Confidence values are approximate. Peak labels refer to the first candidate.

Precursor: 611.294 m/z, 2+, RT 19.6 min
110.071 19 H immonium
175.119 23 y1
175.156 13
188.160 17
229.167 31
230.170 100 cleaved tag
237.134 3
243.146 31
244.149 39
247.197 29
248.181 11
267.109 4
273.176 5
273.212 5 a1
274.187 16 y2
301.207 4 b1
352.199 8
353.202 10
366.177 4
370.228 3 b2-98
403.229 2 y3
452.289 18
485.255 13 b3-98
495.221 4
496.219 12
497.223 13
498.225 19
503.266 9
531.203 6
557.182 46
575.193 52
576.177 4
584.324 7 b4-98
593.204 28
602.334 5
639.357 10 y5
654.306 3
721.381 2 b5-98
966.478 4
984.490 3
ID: [TMT6plex]-AS[Phospho]DVHEVR
Conf.: very strong, 99%
Runners-up: -
Modified residues: a TMT 6/10/11-plex tag on the N-terminus and phosphorylation on S2
Elemental formula: C45[13C]4H82N14[15N]O19P
Calculated mass: 1220.5754 Da
Organism: Homo sapiens
Order taken from the database: S2-D3, V4-H5

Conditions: The material is from Homo sapiens. The sample: strain: SGBS; material: preadipocyte cells; extract: TiO2-enriched phosphopeptides; multiplexed conditions: control and GPR146 knockdown, 3 replicates each. The protease here was trypsin. The instrument was Orbitrap Fusion Lumos, and the fragmentation method was HCD.